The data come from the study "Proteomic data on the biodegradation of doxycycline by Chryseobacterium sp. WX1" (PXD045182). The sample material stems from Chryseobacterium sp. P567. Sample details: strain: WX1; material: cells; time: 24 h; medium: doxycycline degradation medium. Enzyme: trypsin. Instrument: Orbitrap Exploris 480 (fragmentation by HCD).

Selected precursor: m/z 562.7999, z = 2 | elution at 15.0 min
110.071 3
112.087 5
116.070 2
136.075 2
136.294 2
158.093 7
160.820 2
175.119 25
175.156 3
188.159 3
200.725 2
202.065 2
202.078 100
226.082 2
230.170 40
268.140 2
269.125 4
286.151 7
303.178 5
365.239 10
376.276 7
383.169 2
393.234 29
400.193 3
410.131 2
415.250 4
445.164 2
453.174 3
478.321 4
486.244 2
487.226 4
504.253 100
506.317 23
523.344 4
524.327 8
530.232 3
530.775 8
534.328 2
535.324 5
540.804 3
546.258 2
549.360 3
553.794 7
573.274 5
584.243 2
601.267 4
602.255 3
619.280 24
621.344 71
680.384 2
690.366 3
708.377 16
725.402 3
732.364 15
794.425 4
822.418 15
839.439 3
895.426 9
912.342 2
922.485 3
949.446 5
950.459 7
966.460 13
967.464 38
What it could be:
1. (tmt)-YLN(deam)SNQR, almost certain, 99%
Modifications: a TMT 6/10/11-plex tag on the N-terminus and deamidation on N3; Chemical formula: C45[13C]4H78N13[15N]O16; Calculated mass: 1123.5825 Da; Mass error: +2.5 ppm; Bond coverage: 6 of 6; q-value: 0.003; Precursor neutral mass: 1123.585 Da; Residues the ladder does not order: none
Matched peaks:
110.071 3 unknown
112.087 5 immonium R-NH3
116.070 2 unknown
136.075 2 immonium Y
136.294 2 unknown
158.093 7 y1-NH3
160.820 2 unknown
175.119 25 y1
175.156 3 unknown
188.159 3 unknown
200.725 2 unknown
202.065 2 unknown
202.078 100 unknown
226.082 2 unknown
230.170 40 intact tag
268.140 2 unknown
269.125 4 unknown
286.151 7 y2-NH3
303.178 5 y2
365.239 10 a1
376.276 7 unknown
383.169 2 unknown
393.234 29 b1
400.193 3 y3-NH3
410.131 2 unknown
415.250 4 unknown
445.164 2 unknown
453.174 3 unknown
478.321 4 a2
486.244 2 y4-H2O
487.226 4 y4-NH3
504.253 100 y4
506.317 23 b2
523.344 4 unknown
524.327 8 unknown
530.232 3 unknown
530.775 8 unknown
534.328 2 unknown
535.324 5 unknown
540.804 3 unknown
546.258 2 unknown
549.360 3 unknown
553.794 7 parent-H2O²⁺
573.274 5 unknown
584.243 2 unknown
601.267 4 y5-H2O
602.255 3 y5-NH3
619.280 24 y5
621.344 71 b3
680.384 2 a4
690.366 3 b4-H2O
708.377 16 b4
725.402 3 unknown
732.364 15 y6
794.425 4 a5
822.418 15 b5
839.439 3 unknown
895.426 9 unknown
912.342 2 unknown
922.485 3 unknown
949.446 5 unknown
950.459 7 unknown
966.460 13 unknown
967.464 38 unknown